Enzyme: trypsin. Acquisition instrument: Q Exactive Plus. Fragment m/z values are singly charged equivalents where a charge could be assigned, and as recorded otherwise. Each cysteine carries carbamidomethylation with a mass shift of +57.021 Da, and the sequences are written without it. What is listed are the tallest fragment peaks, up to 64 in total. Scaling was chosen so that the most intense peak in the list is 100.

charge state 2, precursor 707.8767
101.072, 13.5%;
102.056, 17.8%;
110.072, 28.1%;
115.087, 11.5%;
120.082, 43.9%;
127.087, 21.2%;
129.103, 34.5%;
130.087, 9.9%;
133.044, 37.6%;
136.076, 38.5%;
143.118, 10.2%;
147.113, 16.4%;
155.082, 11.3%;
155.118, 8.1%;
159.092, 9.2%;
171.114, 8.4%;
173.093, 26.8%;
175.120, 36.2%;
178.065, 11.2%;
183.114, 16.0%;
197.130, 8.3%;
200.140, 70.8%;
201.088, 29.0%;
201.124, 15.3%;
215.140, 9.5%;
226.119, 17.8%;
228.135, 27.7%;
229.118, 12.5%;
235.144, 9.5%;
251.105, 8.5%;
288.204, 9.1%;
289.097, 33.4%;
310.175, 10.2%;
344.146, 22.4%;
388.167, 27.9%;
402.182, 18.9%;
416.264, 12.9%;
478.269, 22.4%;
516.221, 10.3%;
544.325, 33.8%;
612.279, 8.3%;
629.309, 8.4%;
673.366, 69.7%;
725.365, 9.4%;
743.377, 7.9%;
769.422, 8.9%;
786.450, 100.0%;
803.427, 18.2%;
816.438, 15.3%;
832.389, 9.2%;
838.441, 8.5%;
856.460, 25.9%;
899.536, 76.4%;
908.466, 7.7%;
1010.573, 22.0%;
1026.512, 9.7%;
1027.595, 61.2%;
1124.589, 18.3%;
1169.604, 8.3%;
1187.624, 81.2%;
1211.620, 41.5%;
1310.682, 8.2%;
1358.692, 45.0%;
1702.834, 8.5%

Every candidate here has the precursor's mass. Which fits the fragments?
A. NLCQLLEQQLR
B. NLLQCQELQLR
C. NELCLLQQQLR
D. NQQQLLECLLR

Option: A; peptide: NLCQLLEQQLR.

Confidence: 0.99
Peaks accounted for:
  786.450 y6
  1187.624 y9
  899.536 y7
  200.140 a2
  673.366 y5
  1027.595 y8
  133.044 imm(C(cam))
  175.120 y1
  544.325 y4
  289.097 int(CQ)
  388.167 b3
  228.135 b2
  1010.573 y8-NH3
  402.182 int(LCQ)
  102.056 imm(E)
  101.072 imm(Q)
  416.264 y3
  516.221 b4
  725.365 b6-NH3
  288.204 y2
  769.422 y6-NH3
  629.309 b5
  612.279 b5-NH3